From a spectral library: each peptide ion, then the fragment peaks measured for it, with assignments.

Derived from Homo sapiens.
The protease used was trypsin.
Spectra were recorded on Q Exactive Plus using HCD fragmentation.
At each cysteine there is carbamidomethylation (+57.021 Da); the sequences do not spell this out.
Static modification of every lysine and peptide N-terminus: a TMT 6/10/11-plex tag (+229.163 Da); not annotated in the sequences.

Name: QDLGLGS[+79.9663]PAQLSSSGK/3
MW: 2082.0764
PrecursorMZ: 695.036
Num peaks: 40
175.118 145
196.107 161
224.102 115
230.169 409 cleaved tag
235.118 99
263.138 200
273.211 135
297.154 113 int. PAQ
309.154 87
376.273 999 y1
381.161 199
412.273 197
433.295 267 y2
473.253 148 b2
476.274 285
479.252 95
490.271 197
494.246 290
515.337 132
520.327 288 y3
527.267 150
534.303 145
565.282 190
571.337 261
586.337 102 b3
607.358 263 y4
640.383 85
643.358 337 b4
684.420 165
728.446 124 a5
739.415 97 b5-NH3
741.442 120
756.441 474 b5
807.473 263 y6
810.463 165
813.462 107 b6
828.474 219
882.484 478 b7-H3PO4
927.541 108
1050.573 150 b9-H3PO4
Est. probability: 0.99